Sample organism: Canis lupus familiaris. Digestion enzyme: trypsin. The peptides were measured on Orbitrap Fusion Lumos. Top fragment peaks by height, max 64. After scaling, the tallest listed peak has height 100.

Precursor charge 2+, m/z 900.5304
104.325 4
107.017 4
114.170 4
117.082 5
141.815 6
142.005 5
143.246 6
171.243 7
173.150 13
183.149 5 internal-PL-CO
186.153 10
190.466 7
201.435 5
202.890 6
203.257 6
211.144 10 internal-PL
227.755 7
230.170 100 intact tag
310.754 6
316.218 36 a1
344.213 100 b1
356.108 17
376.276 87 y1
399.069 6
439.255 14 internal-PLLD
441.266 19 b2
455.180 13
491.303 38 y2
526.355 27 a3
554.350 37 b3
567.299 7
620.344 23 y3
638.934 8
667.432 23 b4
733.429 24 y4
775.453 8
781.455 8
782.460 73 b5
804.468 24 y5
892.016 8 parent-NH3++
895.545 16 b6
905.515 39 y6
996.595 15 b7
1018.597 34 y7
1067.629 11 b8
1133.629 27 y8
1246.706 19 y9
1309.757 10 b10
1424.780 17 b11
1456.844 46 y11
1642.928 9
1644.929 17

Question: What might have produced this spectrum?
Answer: (tmt)-NPLLDLTALEDK(tmt)
How sure: secure, 99%

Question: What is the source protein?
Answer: General transcription factor IIH subunit 1 (GTF2H1, A0A8C0P8L8), residues 264 to 275.

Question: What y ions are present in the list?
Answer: y1, y2, y3, y4, y5, y6, y7, y8, y9 and y11.

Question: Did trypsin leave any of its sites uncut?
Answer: It has none.

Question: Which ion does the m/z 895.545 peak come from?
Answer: The signal at m/z 895.545 corresponds to b6, namely the first 6 residues (NPLLDL), charge 1+.